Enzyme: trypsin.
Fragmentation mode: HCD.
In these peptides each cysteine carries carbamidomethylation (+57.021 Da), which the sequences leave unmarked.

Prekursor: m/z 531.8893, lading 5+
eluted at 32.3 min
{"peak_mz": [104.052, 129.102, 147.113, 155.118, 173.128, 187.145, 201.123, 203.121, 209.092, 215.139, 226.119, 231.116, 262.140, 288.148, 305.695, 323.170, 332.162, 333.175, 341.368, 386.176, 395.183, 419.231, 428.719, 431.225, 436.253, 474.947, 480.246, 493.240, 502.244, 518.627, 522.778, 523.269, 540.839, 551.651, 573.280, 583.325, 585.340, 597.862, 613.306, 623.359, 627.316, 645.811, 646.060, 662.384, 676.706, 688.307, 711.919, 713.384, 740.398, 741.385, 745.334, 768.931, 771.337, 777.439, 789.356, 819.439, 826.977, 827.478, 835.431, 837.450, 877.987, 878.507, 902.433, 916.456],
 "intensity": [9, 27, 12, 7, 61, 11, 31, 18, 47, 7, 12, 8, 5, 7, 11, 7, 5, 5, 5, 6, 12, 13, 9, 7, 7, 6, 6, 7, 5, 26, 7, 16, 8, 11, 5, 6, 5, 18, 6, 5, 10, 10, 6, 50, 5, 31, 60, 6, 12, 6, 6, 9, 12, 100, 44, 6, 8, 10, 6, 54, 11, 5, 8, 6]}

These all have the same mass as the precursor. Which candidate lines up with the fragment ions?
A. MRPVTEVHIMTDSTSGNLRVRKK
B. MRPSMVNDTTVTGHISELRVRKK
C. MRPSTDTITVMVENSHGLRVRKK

Option C, MRPSTDTITVMVENSHGLRVRKK. b and y ion matches: 2 for A, 2 for B and 18 for C.

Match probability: 99%
Fragment matches: 147.11 is y1, 540.84 is y9++, 597.86 is y10++, 662.38 is y11++, 711.92 is y12++, 474.95 is y12+++, 777.44 is y13++, 518.63 is y13+++, 826.98 is y14++, 551.65 is y14+++, 585.34 is y15+++, 288.15 is b2, 573.28 is b5, 688.31 is b6, 789.36 is b7, 395.18 is b7++, 902.43 is b8, 502.24 is b9++, 129.10 is y1-H2O, 768.93 is y13-NH3++, 771.34 is b7-H2O, 386.18 is b7-H2O++, 493.24 is b9-H2O++, 173.13 is TV-CO internal, 187.15 is TI-CO internal, 201.12 is TV internal, 203.12 is VM-CO internal, 215.14 is TI internal, 231.12 is VM internal, 332.16 is TVM internal, 104.05 is M immonium, 827.48 is y14++ iso1